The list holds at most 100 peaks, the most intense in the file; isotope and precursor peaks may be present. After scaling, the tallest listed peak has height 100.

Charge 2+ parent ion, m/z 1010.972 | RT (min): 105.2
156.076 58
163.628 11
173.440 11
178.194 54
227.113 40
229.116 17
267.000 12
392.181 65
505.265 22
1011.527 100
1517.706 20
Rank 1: DLYILMSHTSGSAAEAFAH - probable
Mods: none; Molecular formula: C89H133N23O29S; Calculated mass: 2019.9360 Da; Intensity explained: 49%; Cleavages seen: 5 of 18; From protein: Retinol-binding protein 3 (RBP3, P10745); Protein positions: 839-857; Organism: Homo sapiens; Order not shown by the fragments: D1-L2, L5-F17
What each peak is: 156.08 (y1); 227.11 (y2); 229.12 (b2); 392.18 (b3); 505.27 (b4)

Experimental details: The sample was obtained from Homo sapiens. Sample conditions: material: retinal pigment epithelium, organelle-enriched fraction; clinical group: early AMD (Minnesota Grading System stage 2). Enzyme used for proteolysis: trypsin. For these measurements the instrument was Orbitrap Fusion Lumos.